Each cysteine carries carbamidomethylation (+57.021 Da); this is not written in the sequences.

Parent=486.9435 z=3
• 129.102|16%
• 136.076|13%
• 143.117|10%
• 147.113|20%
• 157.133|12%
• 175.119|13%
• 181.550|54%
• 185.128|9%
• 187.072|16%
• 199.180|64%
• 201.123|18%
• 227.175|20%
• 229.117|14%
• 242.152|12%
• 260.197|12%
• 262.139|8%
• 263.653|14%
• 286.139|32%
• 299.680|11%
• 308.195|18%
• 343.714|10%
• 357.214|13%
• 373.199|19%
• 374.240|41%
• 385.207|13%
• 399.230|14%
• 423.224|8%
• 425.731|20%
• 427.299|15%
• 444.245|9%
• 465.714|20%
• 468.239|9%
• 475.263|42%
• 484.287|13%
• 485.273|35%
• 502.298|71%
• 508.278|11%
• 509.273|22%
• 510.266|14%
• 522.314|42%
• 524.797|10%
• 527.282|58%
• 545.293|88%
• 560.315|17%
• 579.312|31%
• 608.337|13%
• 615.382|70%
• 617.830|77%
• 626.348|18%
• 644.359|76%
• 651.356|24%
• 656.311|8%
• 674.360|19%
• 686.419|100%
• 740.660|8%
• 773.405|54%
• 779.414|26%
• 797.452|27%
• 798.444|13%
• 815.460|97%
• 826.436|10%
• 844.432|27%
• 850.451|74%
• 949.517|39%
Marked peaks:
147.113,y1
260.197,y2
374.240,y3
502.298,y4
615.382,y5
308.195,y5++
686.419,y6
343.714,y6++
815.460,y7
357.214,b3
444.245,b4
545.293,b5
644.359,b6
773.405,b7
129.102,y1-H2O
484.287,y4-H2O
485.273,y4-NH3
299.680,y5-NH3++
797.452,y7-H2O
399.230,y7-H2O++
527.282,b5-H2O
626.348,b6-H2O
826.436,b8-H2O
157.133,int AL-CO
185.128,int AL
201.123,int LS
229.117,int DL
242.152,int LQ
Sequences that fit:
1. KDLSTVEALQNLK, probability 99%
Formula: C63H111N17O22
Error: -0.2 ppm
Share of listed intensity explained: 52%
Protein: Acidic leucine-rich nuclear phosphoprotein 32 family member E (Anp32e, P97822)
Protein positions: 101-113
Species: Mus musculus
Measured neutral mass: 1457.809 Da

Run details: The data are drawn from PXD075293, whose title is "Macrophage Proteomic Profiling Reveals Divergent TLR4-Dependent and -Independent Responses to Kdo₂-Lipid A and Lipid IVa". Sample from Mus musculus. Conditions of this sample: strain: immortalized bone-marrow-derived macrophages (iBMDM); material: cells; genotype: AOAH knockout; treatment: Pam3CSK4 priming then transfected Kdo2-lipid A (double stimulation); time: 6 h priming then 24 h transfection. The peptides come from proteins digested with trypsin. The measurements used LTQ Orbitrap Elite as the mass spectrometer and HCD for fragmentation.